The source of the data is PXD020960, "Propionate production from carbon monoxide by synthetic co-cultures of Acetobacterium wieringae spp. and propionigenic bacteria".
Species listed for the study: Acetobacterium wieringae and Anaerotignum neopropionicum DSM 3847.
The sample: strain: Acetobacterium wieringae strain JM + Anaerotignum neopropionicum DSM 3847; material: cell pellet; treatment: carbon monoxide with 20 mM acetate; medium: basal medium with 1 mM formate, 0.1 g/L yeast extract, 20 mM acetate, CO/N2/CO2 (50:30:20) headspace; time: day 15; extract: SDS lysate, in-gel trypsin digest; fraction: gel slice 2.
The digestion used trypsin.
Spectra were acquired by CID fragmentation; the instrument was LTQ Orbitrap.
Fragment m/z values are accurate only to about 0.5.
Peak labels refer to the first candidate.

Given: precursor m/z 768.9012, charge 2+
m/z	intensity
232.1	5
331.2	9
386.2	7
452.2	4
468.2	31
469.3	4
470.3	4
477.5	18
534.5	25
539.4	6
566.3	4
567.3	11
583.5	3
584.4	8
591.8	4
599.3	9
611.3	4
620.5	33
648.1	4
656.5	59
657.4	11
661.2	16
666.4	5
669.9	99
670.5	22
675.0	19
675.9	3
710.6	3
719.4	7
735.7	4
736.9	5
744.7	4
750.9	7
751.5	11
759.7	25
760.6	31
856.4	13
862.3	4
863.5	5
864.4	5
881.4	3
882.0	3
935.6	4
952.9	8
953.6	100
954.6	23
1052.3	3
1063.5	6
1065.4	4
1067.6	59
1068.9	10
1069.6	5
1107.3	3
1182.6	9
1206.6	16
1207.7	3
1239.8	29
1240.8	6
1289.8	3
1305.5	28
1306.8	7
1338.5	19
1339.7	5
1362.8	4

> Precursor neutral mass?
Multiplying (m/z − 1.00728) by 2 gives a neutral mass of 1535.788 Da.

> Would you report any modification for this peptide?
None.

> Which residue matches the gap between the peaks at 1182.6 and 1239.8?
The gap is 57.2, which matches glycine (G), residue mass 57.0.

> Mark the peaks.
mz,ion
232.1,y2 +GR
331.2,y3 +V
468.2,y4 +H
599.3,y5 +M
656.5,y6 +G
856.4,y8 +SL
953.6,y9 +P
477.5,y9²⁺
1067.6,y10 +N
534.5,y10²⁺
1182.6,y11 +D
591.8,y11²⁺
1239.8,y12 +G
620.5,y12²⁺
1338.5,y13 +V
669.9,y13²⁺
719.4,y14²⁺ +V
470.3,b5
584.4,b6 +N
881.4,b9 +PSL
1069.6,b11 +GM
1206.6,b12 +H
1305.5,b13 +V
1362.8,b14 +G
935.6,y9-H2O
452.2,b5-H2O
566.3,b6-H2O
567.3,b6-NH3
863.5,b9-H2O
751.5,b8-NH3 or y7-H2O
759.7,precursor-H2O²⁺
469.3,y4 iso1
657.4,y6 iso1
954.6,y9 iso1
1207.7,b12 iso1
1240.8,y12 iso1
1339.7,y13 iso1

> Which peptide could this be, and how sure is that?
  VVVGDNPSLGMHVGR (high, 99%)

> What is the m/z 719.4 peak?
m/z 719.4: y14²⁺, the last 14 residues (VVGDNPSLGMHVGR), charge 2+.

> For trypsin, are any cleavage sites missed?
Missed cleavages: none.

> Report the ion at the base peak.
mz=953.6; ion=y9; description=the last 9 residues (PSLGMHVGR), charge 1+